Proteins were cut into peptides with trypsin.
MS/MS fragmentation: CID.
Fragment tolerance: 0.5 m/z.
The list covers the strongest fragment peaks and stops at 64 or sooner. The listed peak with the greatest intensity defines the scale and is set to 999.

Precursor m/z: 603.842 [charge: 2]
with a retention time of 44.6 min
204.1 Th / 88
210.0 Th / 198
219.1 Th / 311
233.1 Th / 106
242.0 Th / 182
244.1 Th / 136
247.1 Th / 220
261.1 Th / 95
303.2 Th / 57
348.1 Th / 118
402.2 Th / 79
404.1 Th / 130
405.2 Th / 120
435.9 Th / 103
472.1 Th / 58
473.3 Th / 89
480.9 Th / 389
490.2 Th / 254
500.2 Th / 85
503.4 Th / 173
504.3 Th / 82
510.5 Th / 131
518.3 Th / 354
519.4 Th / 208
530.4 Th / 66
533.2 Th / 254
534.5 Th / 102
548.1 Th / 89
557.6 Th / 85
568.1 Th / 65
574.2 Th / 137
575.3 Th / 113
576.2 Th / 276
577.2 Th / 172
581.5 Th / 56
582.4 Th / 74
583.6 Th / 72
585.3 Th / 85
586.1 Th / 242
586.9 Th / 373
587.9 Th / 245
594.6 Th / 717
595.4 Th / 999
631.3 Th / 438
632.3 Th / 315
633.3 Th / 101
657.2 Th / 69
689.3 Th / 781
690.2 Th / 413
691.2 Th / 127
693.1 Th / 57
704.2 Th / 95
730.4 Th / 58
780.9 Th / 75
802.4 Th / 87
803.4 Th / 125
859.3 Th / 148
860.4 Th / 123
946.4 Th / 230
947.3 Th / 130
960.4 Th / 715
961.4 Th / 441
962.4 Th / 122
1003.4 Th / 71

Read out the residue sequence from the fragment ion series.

The neutral mass is 1205.669 Da for the 2+ precursor at m/z 603.842.

y series from the C-terminal end, starting value H2O + H+ (19.018):
y2 204.1: +185.1 = a mass that would fit A + N, or G + K/Q
y3 303.2: +99.1 = V
y4 404.1: +100.9 = T
y5 533.2: +129.1 = E
y6 632.3: +99.1 = V
y7 689.3: +57.0 = G
y8 802.4: +113.1 = L/I
y9 859.3: +56.9 = G
y10 960.4: +101.1 = T
Delta (MH+ - last y): 246.3 = a mass that would fit D + M, or F + V, or M(+15.99) + V

b ions, from the N-terminus, starting at a proton (1.007):
b2 247.1: +246.1 = a mass that would fit D + M, or F + V, or M(+15.99) + V
b3 348.1: +101.0 = T
b4 405.2: +57.1 = G
b5 518.3: +113.1 = L/I
b(n) 803.4: +285.1 = a mass that would fit E + R, or V + W
b(n) 1003.4: +200.0 = a mass that would fit A + E, or L/I + S, or T + V
What is left from the last b ion to MH+ less water: 185.3 = a mass that would fit A + N, or G + K/Q

Partial sequence: [246.1 Da]TGLGVETV[185.1 Da]. Mass does not tell L from I, so L stands for either.

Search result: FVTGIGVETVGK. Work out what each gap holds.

246.1: FV, 246.137 by calculation
185.1: GK, 185.116 by calculation
Total: 1205.666 Da calculated, 1205.669 Da from the precursor.

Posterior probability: 99%
Interpreted peaks: 204.1 -> y2, 219.1 -> a2, 247.1 -> b2, 303.2 -> y3, 348.1 -> b3, 404.1 -> y4, 405.2 -> b4, 480.9 -> y10^2, 490.2 -> a5, 500.2 -> b5-18, 518.3 -> b5, 530.4 -> y11^2, 533.2 -> y5, 594.6 -> precursor-18^2, 632.3 -> y6, 633.3 -> y6 iso1, 689.3 -> y7, 690.2 -> y7 iso1, 802.4 -> y8, 803.4 -> b8, 859.3 -> y9, 960.4 -> y10, 961.4 -> y10 iso1, 1003.4 -> b10